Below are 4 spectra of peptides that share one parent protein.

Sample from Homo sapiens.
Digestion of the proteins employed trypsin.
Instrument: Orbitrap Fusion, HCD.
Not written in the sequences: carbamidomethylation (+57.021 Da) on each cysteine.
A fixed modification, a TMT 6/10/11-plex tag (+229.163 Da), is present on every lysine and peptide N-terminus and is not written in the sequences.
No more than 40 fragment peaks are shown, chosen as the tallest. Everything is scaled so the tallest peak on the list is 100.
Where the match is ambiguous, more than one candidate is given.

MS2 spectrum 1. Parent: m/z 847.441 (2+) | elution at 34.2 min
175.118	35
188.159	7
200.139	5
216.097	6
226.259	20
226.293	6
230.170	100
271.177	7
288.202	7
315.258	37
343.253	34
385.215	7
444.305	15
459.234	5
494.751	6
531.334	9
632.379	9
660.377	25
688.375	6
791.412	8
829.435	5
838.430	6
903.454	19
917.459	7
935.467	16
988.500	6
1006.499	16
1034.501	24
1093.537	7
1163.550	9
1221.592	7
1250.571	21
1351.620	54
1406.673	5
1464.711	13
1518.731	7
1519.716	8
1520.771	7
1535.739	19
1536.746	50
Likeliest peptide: ITSEMGSASQANIR, 99%
Peaks accounted for: y1 +R 175.118, y2 +I 288.202, y6 688.375, y9 +GSA 903.454, y10 +M 1034.501, y11 +E 1163.550, y12 +S 1250.571, y13 +T 1351.620, b1 +I 343.253, b2 +T 444.305, b3 +S 531.334, b4 +E 660.377, b5 +M 791.412, b7 +GS 935.467, b8 +A 1006.499, b9 +S 1093.537, b10 +Q 1221.592, b12 +AN 1406.673, y2-NH3 271.177, y3-NH3 385.215, b7-H2O 917.459, b8-H2O 988.500, a1 315.258, a4 632.379, p-H2O(2+) 838.430, internal-SQ 216.097, cleaved tag 230.170

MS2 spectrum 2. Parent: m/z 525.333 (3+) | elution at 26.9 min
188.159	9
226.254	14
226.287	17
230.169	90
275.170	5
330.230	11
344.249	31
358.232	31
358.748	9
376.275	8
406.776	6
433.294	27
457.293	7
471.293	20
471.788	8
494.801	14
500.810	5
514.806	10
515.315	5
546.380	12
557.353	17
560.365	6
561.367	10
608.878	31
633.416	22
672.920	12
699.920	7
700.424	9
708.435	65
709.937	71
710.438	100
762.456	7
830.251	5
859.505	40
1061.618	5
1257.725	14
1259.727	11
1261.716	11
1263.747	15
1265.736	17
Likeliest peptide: QKPESLGK, 99%
Peaks accounted for: y1 +K 376.275, y2 +G 433.294, y3 +L 546.380, y4 +S 633.416, y5 +E 762.456, y6 +P 859.505, y7(2+) +K 608.878, b1 +Q 358.232, b3(2+) +KP 406.776, b4(2+) +E 471.293, b5(2+) +S 514.806, a1 330.230, cleaved tag 230.169

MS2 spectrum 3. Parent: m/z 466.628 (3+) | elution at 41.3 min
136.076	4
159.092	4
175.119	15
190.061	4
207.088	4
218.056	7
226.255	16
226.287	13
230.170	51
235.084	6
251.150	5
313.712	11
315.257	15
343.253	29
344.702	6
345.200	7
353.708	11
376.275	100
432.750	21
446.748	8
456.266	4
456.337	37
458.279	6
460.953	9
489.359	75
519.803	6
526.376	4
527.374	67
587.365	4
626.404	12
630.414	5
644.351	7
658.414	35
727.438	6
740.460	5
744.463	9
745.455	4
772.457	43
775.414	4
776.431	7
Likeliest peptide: ILAMNHLK, 99%
Peaks accounted for: y1 +K 376.275, y2 +L 489.359, y3(2+) +H 313.712, y4 +N 740.460, b1 +I 343.253, b2 +L 456.337, b3 +A 527.374, b4 +M 658.414, b5 +N 772.457, y7-NH3(2+) 519.803, b6-NH3(2+) 446.748, a1 315.257, a5 744.463, p-NH3(3+) 460.953, internal-HL 251.150, cleaved tag 230.170

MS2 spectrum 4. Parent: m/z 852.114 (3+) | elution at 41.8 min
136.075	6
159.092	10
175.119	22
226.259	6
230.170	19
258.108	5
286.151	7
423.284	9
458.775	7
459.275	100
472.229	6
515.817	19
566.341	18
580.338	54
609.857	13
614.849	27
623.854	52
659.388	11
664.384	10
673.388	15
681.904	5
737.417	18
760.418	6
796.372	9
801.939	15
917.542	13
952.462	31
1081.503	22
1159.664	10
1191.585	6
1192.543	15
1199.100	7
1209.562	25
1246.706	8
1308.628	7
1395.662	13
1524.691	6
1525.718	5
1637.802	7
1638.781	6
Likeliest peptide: KSQDLESVQEVGGSYWQR, 99%
Peaks accounted for: y1 +R 175.119, y6 796.372, y8 +VG 952.462, y9 +E 1081.503, y10 +Q 1209.562, y11 +V 1308.628, y12 +S 1395.662, y13 +E 1524.691, b4 917.542, b4(2+) 459.275, b5(2+) +L 515.817, b6 +E 1159.664, b6(2+) 580.338, b7 +S 1246.706, b7(2+) 623.854, b8(2+) +V 673.388, b9(2+) +Q 737.417, b10(2+) +E 801.939, y2-NH3 286.151, y3-NH3 472.229, y10-NH3 1192.543, b7-H2O(2+) 614.849, b8-H2O(2+) 664.384, internal-QE 258.108, Imm-Y 136.075, Imm-W 159.092, cleaved tag 230.170

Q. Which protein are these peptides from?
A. HEAT repeat-containing protein 1 (HEATR1, Q9H583).